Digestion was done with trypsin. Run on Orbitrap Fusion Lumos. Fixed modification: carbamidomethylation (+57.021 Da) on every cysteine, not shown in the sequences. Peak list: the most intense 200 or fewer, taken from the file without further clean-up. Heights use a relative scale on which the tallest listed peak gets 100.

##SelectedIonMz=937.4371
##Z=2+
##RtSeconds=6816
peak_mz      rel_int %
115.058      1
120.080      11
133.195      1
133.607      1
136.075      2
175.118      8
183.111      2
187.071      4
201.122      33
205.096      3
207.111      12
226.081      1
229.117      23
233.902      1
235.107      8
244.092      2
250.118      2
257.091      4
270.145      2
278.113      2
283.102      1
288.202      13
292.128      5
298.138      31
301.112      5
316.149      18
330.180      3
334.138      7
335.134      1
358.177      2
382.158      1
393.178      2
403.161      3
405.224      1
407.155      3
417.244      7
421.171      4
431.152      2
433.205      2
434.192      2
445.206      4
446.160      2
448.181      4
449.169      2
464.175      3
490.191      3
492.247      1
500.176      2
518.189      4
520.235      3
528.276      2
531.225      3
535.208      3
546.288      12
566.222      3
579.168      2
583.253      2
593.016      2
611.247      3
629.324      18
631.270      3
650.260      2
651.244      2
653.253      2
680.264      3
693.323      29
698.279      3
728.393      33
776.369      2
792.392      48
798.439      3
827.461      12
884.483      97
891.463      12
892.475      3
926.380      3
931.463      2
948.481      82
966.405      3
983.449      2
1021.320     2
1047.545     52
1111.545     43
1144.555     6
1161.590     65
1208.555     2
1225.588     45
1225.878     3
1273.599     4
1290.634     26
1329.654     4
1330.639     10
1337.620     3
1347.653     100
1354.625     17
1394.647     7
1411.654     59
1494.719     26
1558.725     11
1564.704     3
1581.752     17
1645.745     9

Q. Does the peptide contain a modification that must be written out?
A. Yes, this peptide has oxidation on M12.

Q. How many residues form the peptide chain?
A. 16 amino acid residues.

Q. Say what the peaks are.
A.
m/z 175.118: y1
m/z 288.202: y2
m/z 417.244: y3
m/z 546.288: y4
m/z 693.323: y5
m/z 792.392: y6
m/z 891.463: y7
m/z 948.481: y8
m/z 1111.545: y9
m/z 1225.588: y10
m/z 1354.625: y11
m/z 1411.654: y12
m/z 1558.725: y13
m/z 1645.745: y14
m/z 229.117: b2
m/z 316.149: b3
m/z 520.235: b5
m/z 926.380: b8
m/z 528.276: y4-H2O
m/z 629.324: y5-CH4SO
m/z 728.393: y6-CH4SO
m/z 827.461: y7-CH4SO
m/z 884.483: y8-CH4SO
m/z 931.463: y8-NH3
m/z 1047.545: y9-CH4SO
m/z 1161.590: y10-CH4SO
m/z 1208.555: y10-NH3
m/z 1290.634: y11-CH4SO
m/z 1347.653: y12-CH4SO
m/z 1494.719: y13-CH4SO
m/z 1581.752: y14-CH4SO
m/z 298.138: b3-H2O
m/z 445.206: b4-H2O
m/z 631.270: b6-H2O
m/z 201.122: a2
m/z 492.247: a5
m/z 187.071: internal-GE
m/z 205.096: internal-FG
m/z 207.111: internal-SF-CO
m/z 226.081: internal-EN-H2O
m/z 235.107: internal-SF
m/z 244.092: internal-EN
m/z 250.118: internal-NY-CO
m/z 278.113: internal-NY
m/z 283.102: internal-GEN-H2O
m/z 292.128: internal-SFG
m/z 301.112: internal-GEN
m/z 334.138: internal-FGE
m/z 335.134: internal-NYG
m/z 407.155: internal-ENY
m/z 421.171: internal-SFGE
m/z 448.181: internal-FGEN
m/z 464.175: internal-GENY
m/z 120.080: immonium F
m/z 136.075: immonium Y

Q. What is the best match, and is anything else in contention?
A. DLSFGENYGVVM(ox)EELR
Conf.: high

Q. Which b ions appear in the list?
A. b2, b3, b5 and b8.

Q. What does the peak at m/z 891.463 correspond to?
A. mz=891.463; ion=y7; description=the last 7 residues (VVMEELR), charge 1+